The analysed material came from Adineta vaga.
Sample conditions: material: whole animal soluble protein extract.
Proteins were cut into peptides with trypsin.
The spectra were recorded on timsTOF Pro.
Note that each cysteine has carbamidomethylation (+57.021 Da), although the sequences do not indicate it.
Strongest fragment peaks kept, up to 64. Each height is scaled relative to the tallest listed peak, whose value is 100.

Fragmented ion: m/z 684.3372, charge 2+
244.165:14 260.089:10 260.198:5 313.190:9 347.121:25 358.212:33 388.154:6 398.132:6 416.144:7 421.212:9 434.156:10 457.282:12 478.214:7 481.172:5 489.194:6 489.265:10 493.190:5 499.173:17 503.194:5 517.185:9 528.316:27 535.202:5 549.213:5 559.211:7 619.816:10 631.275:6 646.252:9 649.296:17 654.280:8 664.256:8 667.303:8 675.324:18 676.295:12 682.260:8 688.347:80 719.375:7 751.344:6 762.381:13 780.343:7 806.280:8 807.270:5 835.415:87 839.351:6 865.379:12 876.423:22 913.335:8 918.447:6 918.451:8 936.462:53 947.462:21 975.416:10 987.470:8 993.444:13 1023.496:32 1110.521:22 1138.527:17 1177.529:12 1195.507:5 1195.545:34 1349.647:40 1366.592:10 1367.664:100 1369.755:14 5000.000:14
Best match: EKYANICNDLK [99%]
Modifications: only the fixed ones | Formula: C58H94N16O20S | Precursor mass error: +3.5 ppm | Intensity explained: 26% | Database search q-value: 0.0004
Annotated peaks:
ion	m/z
y2	260.20
b3	421.21
y4	489.27
y10^2	619.82
y5	649.30
parent-18^2	675.32
b6	719.38
y6	762.38
y7	876.42
y8	947.46
b8	993.44
y9	1110.52
parent	1367.66